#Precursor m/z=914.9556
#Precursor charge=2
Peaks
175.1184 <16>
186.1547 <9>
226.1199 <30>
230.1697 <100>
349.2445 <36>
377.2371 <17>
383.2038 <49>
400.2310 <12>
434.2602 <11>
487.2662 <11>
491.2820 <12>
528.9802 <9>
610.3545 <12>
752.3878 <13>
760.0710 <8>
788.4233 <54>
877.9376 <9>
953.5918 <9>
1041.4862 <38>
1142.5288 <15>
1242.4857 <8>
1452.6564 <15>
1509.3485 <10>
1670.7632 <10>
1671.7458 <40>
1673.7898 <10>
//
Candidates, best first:
1) [+229.1629]-FGGFNSSDTVTSPQR (confidence 99%)
Mods: a TMT 6/10/11-plex tag on the N-terminus | Formula: C76[13C]4H122N21[15N]O27 | Theoretical neutral mass: 1827.8954 Da | Precursor error: +0.7 ppm | Explained intensity: 76% | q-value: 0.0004 | Protein match: Proto-oncogene tyrosine-protein kinase Src (SRC, P12931) | Position in protein: 64-78 | Taxon: Homo sapiens | Termini: one end was not made by the enzyme
Ions assigned: y(1)+ at 175.1184, y(3)+ at 400.2310, y(4)+ at 487.2662, y(7)+ at 788.4233, y(14)+ at 1452.6564, b(1)+ at 377.2371, b(2)+ at 434.2602, b(3)+ at 491.2820, b(5)+ at 752.3878, b(8)+ at 1041.4862, b(9)+ at 1142.5288, y(3)-NH3+ at 383.2038, a(1)+ at 349.2445, internal-PQ at 226.1199, intact tag at 230.1697

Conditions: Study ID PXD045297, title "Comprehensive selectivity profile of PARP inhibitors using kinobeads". The sample under study is from Homo sapiens. Experimental condition: material: lysate mix of HEK293, K-562, HepG2 cells and placenta; method: kinobeads pull-down, TMT labelled. Protease: trypsin.